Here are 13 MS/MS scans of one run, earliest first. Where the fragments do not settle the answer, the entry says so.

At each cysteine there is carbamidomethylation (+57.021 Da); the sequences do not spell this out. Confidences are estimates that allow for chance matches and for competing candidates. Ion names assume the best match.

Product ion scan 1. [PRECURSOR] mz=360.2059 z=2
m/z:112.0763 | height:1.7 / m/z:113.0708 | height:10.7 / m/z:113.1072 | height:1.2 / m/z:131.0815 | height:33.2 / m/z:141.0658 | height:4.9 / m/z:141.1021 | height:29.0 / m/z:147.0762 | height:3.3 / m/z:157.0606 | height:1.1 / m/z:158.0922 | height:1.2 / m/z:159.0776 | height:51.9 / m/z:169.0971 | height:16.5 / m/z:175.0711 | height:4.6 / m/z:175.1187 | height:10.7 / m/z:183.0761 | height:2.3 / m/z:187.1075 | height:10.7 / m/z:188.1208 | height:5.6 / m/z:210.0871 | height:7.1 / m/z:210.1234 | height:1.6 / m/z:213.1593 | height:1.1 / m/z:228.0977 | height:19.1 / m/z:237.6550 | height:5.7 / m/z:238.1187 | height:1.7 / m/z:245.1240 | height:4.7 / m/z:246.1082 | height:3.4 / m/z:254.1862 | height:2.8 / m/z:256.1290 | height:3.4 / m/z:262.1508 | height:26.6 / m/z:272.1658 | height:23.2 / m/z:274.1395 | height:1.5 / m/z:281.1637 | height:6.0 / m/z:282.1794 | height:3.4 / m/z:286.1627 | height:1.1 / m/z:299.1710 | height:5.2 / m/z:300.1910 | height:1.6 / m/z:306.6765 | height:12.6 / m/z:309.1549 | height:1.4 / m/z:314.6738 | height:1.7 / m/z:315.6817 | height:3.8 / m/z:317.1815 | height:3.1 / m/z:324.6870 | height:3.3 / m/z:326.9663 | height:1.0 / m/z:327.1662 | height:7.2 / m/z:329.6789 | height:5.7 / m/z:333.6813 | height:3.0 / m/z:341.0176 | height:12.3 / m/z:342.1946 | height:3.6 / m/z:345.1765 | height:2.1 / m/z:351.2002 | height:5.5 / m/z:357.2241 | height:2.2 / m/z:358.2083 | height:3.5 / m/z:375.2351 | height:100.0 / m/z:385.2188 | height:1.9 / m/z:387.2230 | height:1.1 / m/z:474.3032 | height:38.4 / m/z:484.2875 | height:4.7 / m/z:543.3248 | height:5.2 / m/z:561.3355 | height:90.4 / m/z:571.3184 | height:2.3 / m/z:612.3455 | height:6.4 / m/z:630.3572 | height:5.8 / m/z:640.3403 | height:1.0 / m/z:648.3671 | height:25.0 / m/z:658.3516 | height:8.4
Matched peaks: 131.0815 is a(2), 141.0658 is b(2)-H2O, 147.0762 is int. SS-CO, 157.0606 is int. SS-H2O, 158.0922 is y(1)-NH3, 159.0776 is b(2), 169.0971 is int. SV-H2O, 175.0711 is int. SS, 175.1187 is y(1), 187.1075 is int. SV, 213.1593 is int. VI, 228.0977 is b(3)-H2O, 237.6550 is y(4)++, 245.1240 is y(2)-NH3, 246.1082 is b(3), 256.1290 is int. SSV-H2O, 262.1508 is y(2), 272.1658 is y(5)-H2O++, 274.1395 is int. SSV, 282.1794 is int. SVI-H2O, 300.1910 is int. SVI, 315.6817 is y(6)-H2O++, 317.1815 is a(4), 324.6870 is y(6)++, 327.1662 is b(4)-H2O, 345.1765 is b(4), 351.2002 is parent-H2O++, 357.2241 is y(3)-H2O, 358.2083 is y(3)-NH3, 375.2351 is y(3), 387.2230 is int. SSVI, 474.3032 is y(4), 543.3248 is y(5)-H2O, 561.3355 is y(5), 630.3572 is y(6)-H2O, 648.3671 is y(6)
First choice: ASSVISR
ID confidence: 99%
Modifications: none
Calculated mass: 718.3974 Da
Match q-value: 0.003
Order not shown by the fragments: none

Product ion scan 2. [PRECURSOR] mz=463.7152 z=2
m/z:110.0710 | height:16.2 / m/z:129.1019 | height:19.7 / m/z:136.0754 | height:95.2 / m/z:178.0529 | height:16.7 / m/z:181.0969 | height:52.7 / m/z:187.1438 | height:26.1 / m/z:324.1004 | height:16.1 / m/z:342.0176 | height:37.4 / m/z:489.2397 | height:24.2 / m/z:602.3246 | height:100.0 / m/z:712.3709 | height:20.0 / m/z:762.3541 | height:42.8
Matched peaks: 136.0754 is immonium Y, 324.1004 is b(2), 489.2397 is y(4), 602.3246 is y(5), 762.3541 is y(6)
First choice: YCLENAR via the M+1 peak
ID confidence: 98%
Modifications: only the fixed ones
Calculated mass: 924.4124 Da
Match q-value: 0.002
Order not shown by the fragments: E4-R7

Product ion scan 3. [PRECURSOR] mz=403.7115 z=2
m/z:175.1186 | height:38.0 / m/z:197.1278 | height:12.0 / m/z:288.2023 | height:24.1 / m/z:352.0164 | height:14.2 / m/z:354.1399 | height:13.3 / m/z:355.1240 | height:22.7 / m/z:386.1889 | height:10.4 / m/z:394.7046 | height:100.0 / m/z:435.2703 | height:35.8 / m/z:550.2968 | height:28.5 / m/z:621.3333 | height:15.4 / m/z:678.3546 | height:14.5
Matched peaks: 175.1186 is y(1), 288.2023 is y(2), 354.1399 is b(4)-H2O, 355.1240 is b(4)-NH3, 394.7046 is parent-H2O++, 435.2703 is y(3), 550.2968 is y(4), 621.3333 is y(5), 678.3546 is y(6)
First choice: QGADFLR
ID confidence: 85%
Modifications: none
Calculated mass: 805.4083 Da
Order not shown by the fragments: none

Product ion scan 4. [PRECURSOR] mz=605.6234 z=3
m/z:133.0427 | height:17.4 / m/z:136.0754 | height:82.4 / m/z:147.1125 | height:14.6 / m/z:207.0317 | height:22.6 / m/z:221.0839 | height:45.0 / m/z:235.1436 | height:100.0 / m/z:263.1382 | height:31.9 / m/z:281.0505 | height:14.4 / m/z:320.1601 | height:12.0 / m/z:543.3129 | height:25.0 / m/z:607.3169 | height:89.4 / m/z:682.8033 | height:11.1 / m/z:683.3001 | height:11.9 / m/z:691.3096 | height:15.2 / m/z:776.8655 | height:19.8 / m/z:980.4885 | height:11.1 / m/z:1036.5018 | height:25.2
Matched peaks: 133.0427 is immonium C(cam), 136.0754 is immonium Y, 147.1125 is y(1), 235.1436 is a(2), 263.1382 is b(2), 320.1601 is b(3), 543.3129 is y(5), 682.8033 is y(13)-NH3++, 683.3001 is y(13)-NH3++ isotope, 691.3096 is y(13)++, 1036.5018 is y(10)
First choice: YVGICGQGPSDHPDLAK via the M+1 peak
ID confidence: 90%
Modifications: only the fixed ones
Calculated mass: 1812.8465 Da
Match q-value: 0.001
Order not shown by the fragments: Y1-V2, C5-Q7, G8-H12, P13-A16

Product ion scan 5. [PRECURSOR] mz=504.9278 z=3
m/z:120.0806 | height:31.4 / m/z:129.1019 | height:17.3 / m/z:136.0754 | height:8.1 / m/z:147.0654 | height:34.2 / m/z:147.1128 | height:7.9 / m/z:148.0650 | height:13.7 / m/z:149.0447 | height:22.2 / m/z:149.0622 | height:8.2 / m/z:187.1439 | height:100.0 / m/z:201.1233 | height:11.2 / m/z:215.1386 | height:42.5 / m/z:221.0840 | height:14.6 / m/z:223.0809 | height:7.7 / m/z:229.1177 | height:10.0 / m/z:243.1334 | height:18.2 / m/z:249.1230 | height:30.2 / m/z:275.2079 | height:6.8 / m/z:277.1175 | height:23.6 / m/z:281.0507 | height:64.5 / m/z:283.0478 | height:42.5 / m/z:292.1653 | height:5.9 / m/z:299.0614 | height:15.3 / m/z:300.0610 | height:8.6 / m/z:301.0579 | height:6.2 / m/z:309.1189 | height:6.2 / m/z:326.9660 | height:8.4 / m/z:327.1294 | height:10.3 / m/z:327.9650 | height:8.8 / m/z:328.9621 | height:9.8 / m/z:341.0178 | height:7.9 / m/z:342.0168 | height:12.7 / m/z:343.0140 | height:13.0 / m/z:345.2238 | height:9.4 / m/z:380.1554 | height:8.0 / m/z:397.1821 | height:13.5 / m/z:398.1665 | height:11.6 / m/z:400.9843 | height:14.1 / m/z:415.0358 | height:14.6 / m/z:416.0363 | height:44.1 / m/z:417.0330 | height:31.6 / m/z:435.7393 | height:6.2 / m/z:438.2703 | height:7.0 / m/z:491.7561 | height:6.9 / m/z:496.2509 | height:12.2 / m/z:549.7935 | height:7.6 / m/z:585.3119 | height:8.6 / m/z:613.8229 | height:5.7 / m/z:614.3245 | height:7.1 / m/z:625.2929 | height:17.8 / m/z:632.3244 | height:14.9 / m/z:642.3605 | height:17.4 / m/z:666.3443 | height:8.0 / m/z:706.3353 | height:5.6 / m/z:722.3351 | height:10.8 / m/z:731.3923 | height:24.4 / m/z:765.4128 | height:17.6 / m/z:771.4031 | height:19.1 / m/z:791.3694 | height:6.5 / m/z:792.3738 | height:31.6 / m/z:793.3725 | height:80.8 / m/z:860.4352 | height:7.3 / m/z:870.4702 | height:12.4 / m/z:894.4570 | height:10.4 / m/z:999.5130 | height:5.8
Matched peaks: 120.0806 is immonium F, 129.1019 is y(1)-H2O, 136.0754 is immonium Y, 147.1128 is y(1), 275.2079 is y(2), 327.1294 is b(4)-NH3, 397.1821 is b(5)-H2O, 398.1665 is b(5)-NH3, 435.7393 is y(7)++, 438.2703 is y(3), 496.2509 is b(6)-H2O, 549.7935 is y(9)++, 585.3119 is y(10)++, 613.8229 is y(11)++, 614.3245 is y(11)++ isotope, 625.2929 is b(7)-H2O, 642.3605 is y(5), 771.4031 is y(6), 870.4702 is y(7), 999.5130 is y(8)
First choice: QGTGAVEVEGFYKK
ID confidence: 99%
Modifications: none
Calculated mass: 1511.7620 Da
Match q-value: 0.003
Specificity: one end was not made by the enzyme
Order not shown by the fragments: Q1-T3, G10-F11

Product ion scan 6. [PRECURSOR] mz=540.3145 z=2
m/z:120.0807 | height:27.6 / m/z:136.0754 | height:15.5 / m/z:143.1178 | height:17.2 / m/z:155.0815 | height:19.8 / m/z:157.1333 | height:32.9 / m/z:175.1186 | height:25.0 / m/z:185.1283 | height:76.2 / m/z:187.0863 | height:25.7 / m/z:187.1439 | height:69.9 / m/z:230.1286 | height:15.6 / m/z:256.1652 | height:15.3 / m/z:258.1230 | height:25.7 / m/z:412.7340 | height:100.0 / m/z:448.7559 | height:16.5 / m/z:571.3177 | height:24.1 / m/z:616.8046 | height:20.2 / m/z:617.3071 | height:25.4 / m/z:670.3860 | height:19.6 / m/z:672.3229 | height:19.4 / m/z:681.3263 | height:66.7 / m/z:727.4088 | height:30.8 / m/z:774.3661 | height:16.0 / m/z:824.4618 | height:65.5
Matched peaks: -
First choice: no confident match

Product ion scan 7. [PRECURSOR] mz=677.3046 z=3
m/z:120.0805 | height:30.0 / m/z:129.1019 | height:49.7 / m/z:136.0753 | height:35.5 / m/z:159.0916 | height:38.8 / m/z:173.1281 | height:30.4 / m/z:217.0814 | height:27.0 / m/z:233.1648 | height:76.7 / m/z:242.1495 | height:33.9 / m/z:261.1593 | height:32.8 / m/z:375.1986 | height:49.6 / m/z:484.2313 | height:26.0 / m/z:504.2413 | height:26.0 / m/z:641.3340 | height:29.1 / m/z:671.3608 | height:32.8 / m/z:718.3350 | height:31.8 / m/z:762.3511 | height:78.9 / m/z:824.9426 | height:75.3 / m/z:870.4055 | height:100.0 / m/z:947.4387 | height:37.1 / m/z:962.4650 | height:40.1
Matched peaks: 120.0805 is immonium F, 129.1019 is y(1)-H2O, 159.0916 is immonium W, 233.1648 is a(2), 261.1593 is b(2), 375.1986 is y(4), 504.2413 is y(5), 718.3350 is y(7), 947.4387 is y(10)
First choice: IFSEQGSWM(+15.99)TGADVEGGNK via the M+1 peak
ID confidence: 90%
Modifications: oxidation on M9
Calculated mass: 2027.8895 Da
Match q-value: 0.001
Order not shown by the fragments: I1-F2, S3-M9, T10-A12, D13-V14, G16-K19

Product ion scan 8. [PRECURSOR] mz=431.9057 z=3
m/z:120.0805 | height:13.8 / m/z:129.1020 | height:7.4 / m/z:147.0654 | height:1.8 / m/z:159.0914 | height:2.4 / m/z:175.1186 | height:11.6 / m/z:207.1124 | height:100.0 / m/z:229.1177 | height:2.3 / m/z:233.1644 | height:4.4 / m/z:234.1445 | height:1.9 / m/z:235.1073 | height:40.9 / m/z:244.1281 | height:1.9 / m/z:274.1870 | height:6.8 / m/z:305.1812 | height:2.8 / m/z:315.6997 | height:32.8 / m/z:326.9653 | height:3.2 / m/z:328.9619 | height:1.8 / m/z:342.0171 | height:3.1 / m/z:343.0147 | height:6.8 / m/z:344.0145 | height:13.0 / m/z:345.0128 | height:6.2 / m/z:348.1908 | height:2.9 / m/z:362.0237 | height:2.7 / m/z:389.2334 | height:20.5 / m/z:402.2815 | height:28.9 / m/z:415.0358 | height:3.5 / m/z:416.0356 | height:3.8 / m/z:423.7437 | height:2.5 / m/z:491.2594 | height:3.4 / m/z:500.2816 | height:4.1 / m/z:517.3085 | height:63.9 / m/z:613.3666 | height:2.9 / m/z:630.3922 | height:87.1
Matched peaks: 120.0805 is immonium F, 159.0914 is immonium W, 175.1186 is y(1), 207.1124 is int. SF-CO, 235.1073 is int. SF, 315.6997 is y(6)++, 348.1908 is int. SFL, 389.2334 is y(7)++, 423.7437 is y(8)-H2O++, 500.2816 is y(5)-NH3, 517.3085 is y(5), 613.3666 is y(6)-NH3, 630.3922 is y(6)
First choice: WLESFLSAALR via the M+1 peak
ID confidence: 65%

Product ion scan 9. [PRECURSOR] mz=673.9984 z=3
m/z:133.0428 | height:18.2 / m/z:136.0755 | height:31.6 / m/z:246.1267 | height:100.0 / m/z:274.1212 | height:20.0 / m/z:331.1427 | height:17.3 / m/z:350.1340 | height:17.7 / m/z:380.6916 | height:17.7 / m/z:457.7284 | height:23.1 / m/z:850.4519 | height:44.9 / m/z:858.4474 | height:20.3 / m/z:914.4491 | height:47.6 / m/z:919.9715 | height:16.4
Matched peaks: 133.0428 is a(1), 136.0755 is immonium Y, 246.1267 is a(2), 274.1212 is b(2), 331.1427 is b(3), 350.1340 is int. GEY, 380.6916 is y(6)++, 457.7284 is y(8)++, 850.4519 is y(8)-CH4SO, 914.4491 is y(8)
First choice: CLGGLAAGEYLPGHTSM(+15.99)IR via the M+1 peak
ID confidence: 45%
Other contenders: CLGGLAAGEYLP(+15.99)GHTSMIR via the M+1 peak (15%)
Positional isomers that this scan does not fully resolve.

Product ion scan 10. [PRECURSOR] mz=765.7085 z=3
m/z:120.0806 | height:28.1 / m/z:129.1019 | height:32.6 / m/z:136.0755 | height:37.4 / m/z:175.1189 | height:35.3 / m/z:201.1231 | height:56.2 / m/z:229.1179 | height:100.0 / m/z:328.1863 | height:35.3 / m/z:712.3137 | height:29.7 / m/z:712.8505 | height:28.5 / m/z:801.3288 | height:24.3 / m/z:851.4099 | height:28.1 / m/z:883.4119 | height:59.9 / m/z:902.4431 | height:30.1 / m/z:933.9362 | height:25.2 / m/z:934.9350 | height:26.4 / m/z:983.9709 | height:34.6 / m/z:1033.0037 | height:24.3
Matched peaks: 136.0755 is immonium Y, 175.1189 is y(1), 201.1231 is a(2), 229.1179 is b(2), 328.1863 is b(3), 712.8505 is y(12)++, 851.4099 is b(8)-H2O, 883.4119 is y(15)++, 933.9362 is y(16)++, 1033.0037 is y(18)++
First choice: VEVVTPEDYLGDVM(+15.99)GDLNRR via the M+2 peak
ID confidence: 90%
Modifications: oxidation on M14
Calculated mass: 2292.1056 Da
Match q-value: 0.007
Order not shown by the fragments: V1-E2, P6-D8, Y9-R19

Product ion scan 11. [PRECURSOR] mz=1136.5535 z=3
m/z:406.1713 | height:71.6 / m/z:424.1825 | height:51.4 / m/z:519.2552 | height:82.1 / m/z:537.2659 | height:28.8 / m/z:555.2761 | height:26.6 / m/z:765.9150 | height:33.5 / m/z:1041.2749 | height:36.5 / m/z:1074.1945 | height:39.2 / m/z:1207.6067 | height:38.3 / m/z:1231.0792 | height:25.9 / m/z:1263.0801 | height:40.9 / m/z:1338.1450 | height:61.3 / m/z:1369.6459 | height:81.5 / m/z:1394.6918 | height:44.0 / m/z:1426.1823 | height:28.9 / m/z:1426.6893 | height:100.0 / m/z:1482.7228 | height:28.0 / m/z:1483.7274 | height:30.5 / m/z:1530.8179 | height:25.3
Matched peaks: 424.1825 is b(5)-H2O, 537.2659 is b(6)-H2O, 555.2761 is b(6), 765.9150 is y(14)++, 1207.6067 is y(11), 1369.6459 is y(24)++, 1426.1823 is y(25)++, 1426.6893 is y(25)++ isotope, 1482.7228 is y(26)++, 1530.8179 is y(14)
First choice: EGPGTLITIDEEESM(+15.99)EQPIISGIAFNRDEAK via the M+2 peak
ID confidence: 60%

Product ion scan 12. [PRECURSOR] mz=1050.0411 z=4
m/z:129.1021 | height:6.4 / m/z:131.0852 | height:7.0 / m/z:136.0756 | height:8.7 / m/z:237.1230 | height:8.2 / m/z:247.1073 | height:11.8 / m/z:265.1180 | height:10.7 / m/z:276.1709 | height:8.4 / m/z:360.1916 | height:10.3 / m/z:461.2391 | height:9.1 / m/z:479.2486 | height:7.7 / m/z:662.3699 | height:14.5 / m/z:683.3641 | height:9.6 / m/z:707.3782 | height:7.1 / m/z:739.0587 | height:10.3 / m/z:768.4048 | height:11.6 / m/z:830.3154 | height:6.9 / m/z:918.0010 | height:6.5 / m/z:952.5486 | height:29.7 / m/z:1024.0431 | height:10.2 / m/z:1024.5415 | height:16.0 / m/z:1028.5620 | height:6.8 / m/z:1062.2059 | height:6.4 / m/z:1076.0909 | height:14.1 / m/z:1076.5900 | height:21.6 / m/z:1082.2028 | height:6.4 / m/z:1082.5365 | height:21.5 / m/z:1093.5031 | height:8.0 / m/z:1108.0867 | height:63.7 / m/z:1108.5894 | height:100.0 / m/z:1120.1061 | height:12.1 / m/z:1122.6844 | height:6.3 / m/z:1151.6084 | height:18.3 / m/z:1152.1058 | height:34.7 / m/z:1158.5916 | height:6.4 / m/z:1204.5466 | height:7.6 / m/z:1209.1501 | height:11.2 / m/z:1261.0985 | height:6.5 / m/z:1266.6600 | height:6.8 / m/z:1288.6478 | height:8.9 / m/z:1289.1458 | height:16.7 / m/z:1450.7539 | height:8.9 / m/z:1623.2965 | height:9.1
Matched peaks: 129.1021 is y(1)-H2O, 136.0756 is immonium Y, 237.1230 is a(2), 247.1073 is b(2)-H2O, 265.1180 is b(2), 360.1916 is b(3)-H2O, 461.2391 is b(4)-H2O, 479.2486 is b(4), 707.3782 is b(6)-H2O, 739.0587 is y(20)+++, 918.0010 is y(16)++, 952.5486 is b(8), 1024.0431 is y(18)++, 1024.5415 is y(18)++ isotope, 1076.0909 is y(20)-CH4SO++, 1076.5900 is y(20)-CH4SO++ isotope, 1082.2028 is y(30)+++, 1082.5365 is y(30)+++ isotope, 1108.0867 is y(20)++, 1108.5894 is y(20)++ isotope, 1151.6084 is y(21)++, 1152.1058 is y(21)++ isotope, 1450.7539 is b(13)
First choice: YTLTVFKVPGETNTDDLSPAPDAWSRPDIPLHALAM(+15.99)LK via the M+1 peak
ID confidence: 55%

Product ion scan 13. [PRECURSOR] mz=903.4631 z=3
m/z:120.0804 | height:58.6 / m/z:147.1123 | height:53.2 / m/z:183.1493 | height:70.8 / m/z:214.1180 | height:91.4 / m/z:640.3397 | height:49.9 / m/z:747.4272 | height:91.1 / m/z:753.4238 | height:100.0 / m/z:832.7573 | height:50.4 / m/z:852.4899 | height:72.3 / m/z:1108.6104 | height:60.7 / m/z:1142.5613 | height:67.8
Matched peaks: 120.0804 is immonium F, 147.1123 is y(1), 214.1180 is b(2), 640.3397 is y(6), 753.4238 is y(7), 852.4899 is y(8), 1108.6104 is y(11), 1142.5613 is y(22)++
First choice: VNPIDFENSEGNLGIANAVLGHLGEK via the M+1 peak
ID confidence: 90%
Modifications: none
Calculated mass: 2706.3613 Da
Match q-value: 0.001
Order not shown by the fragments: V1-N2, P3-I4, D5-I15, A16-A18, G21-E25

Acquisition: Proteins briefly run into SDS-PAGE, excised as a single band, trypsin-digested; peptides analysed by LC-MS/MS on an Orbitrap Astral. Experimental condition: material: biological traces on historical clothing; extract: SDS-PAGE single band, trypsin digest. The proteins were cleaved with trypsin. Mass spectrometer used: Orbitrap Astral.